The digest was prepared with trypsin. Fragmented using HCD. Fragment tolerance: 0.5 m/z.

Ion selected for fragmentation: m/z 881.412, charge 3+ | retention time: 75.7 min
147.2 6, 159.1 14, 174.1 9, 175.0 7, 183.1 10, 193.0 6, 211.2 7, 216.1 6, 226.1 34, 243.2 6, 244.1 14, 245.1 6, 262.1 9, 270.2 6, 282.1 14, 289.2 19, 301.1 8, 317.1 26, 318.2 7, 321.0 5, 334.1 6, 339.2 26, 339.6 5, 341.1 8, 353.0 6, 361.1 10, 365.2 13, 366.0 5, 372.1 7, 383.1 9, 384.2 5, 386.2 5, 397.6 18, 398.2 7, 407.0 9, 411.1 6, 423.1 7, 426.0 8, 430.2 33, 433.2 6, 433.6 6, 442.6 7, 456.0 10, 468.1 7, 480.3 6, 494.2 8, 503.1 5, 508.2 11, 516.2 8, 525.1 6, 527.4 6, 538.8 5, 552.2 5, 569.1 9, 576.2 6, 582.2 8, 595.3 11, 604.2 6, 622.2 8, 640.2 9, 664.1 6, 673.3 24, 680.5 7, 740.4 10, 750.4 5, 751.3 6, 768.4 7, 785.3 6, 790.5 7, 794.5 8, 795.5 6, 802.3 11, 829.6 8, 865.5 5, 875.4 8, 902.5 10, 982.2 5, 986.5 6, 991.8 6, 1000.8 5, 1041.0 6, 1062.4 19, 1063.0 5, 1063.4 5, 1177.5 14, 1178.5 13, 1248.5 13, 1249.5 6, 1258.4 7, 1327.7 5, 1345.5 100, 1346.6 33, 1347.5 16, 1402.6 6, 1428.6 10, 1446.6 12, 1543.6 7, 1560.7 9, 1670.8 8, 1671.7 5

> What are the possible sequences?
1. [Carbamidomethyl]-VC[Carbamidomethyl]LPLATAAGANTPADC[Carbamidomethyl]C[Carbamidomethyl]FSFVSR [high, 90%]

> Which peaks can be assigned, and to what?
159.1 -> b2^2+ | 244.1 -> y2-H2O | 262.1 -> y2 | 289.2 -> a2 | 317.1 -> b2 | 361.1 -> y3 | 430.2 -> b3 | 508.2 -> y4 | 527.4 -> b4 | 595.3 -> y5 | 622.2 -> b5-H2O | 640.2 -> b5 | 673.3 -> y11^2+ | 794.5 -> b7-H2O | 865.5 -> b8-H2O | 875.4 -> precursor-H2O^3+ | 902.5 -> y7 | 1062.4 -> y8 | 1177.5 -> y9 | 1178.5 -> y9 13C | 1248.5 -> y10 | 1249.5 -> y10 13C | 1345.5 -> y11 | 1346.6 -> y11 13C | 1428.6 -> y12-H2O | 1446.6 -> y12 | 1543.6 -> y13-NH3 | 1560.7 -> y13

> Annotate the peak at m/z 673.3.
You are looking at y11^2+ at m/z 673.3, which corresponds to the last 11 residues (PADCCFSFVSR), charge 2+.

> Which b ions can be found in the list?
b2, b3, b4 and b5.

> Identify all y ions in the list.
y2, y3, y4, y5, y7, y8, y9, y10, y11, y12 and y13.